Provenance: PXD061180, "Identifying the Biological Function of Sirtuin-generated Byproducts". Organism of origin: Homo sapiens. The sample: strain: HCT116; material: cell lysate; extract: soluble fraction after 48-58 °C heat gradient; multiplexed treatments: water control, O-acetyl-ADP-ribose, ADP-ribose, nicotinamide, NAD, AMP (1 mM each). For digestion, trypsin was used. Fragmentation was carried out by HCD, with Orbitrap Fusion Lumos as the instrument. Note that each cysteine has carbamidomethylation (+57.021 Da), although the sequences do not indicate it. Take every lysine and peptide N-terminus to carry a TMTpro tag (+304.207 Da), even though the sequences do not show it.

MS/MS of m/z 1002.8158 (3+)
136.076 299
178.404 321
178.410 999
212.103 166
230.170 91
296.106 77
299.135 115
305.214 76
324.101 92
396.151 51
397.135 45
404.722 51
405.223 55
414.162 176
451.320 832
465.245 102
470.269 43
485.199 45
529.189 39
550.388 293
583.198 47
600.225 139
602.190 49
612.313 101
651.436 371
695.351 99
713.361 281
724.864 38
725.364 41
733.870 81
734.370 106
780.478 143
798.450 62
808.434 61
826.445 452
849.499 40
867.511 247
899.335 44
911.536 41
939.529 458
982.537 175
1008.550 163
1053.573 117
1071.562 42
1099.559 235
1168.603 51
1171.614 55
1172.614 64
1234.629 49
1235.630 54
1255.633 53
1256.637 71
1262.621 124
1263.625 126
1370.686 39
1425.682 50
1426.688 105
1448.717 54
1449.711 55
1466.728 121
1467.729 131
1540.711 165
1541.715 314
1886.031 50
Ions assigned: {"136.076": "imm. Y", "212.103": "PN internal", "296.106": "CY-CO internal", "299.135": "PNS internal", "305.214": "intact tag", "324.101": "CY internal", "414.162": "DPNS internal", "451.320": "y1", "465.245": "b1", "485.199": "PNSDA internal", "550.388": "y2", "600.225": "PNSDAD internal", "602.190": "CYYD internal", "612.313": "b2", "651.436": "y3", "695.351": "b3-H2O", "713.361": "b3", "724.864": "y11-H2O++", "725.364": "y11-H2O++ isotope", "733.870": "y11++", "734.370": "y11++ isotope", "780.478": "y4", "798.450": "a4", "808.434": "b4-H2O", "826.445": "b4", "849.499": "y5-H2O", "867.511": "y5", "911.536": "a5", "939.529": "b5", "982.537": "y6", "1053.573": "y7", "1071.562": "a6", "1099.559": "b6", "1168.603": "y8", "1234.629": "a7", "1235.630": "a7 isotope", "1255.633": "y9", "1256.637": "y9 isotope", "1262.621": "b7", "1263.625": "b7 isotope", "1425.682": "b8", "1448.717": "y11-H2O", "1449.711": "y11-NH3", "1466.728": "y11", "1467.729": "y11 isotope", "1540.711": "b9"}
Suggested sequence: CFTLLCYYDPNSDADSETVK
Probability: 99%
Competing matches: n/a
Mods: only the fixed ones
Molecular formula: C119[13C]14H202N26[15N]4O44S2
Monoisotopic mass: 3005.4284 Da
Backbone bonds with an ion: 18 of 19
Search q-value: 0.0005
Measured neutral mass: 3005.426 Da